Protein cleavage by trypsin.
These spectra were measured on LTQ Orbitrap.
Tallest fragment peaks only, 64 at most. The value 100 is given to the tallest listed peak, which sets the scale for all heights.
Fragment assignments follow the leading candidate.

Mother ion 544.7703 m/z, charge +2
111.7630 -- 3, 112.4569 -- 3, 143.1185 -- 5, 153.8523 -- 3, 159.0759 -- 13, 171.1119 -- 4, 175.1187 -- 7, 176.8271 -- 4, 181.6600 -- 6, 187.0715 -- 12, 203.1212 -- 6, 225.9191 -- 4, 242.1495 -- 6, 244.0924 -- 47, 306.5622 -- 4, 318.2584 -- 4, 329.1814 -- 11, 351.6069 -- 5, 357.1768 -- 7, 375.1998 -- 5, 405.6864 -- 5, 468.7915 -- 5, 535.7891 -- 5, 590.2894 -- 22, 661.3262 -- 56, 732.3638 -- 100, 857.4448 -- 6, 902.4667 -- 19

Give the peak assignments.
[(175.12, "y1"), (375.20, "y3"), (590.29, "y5"), (661.33, "y6"), (732.36, "y7"), (902.47, "y9"), (187.07, "b2"), (244.09, "b3"), (357.18, "b4"), (159.08, "a2"), (329.18, "a4"), (143.12, "int. GL-CO"), (171.11, "int. GL"), (242.15, "int. AGL")]

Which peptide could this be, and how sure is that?
1) DAGLAASQAER: 99%

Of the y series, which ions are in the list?
y1, y3, y5, y6, y7 and y9.

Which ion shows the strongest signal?
It is y7 at m/z 732.3638: the last 7 residues (AASQAER), charge 1+.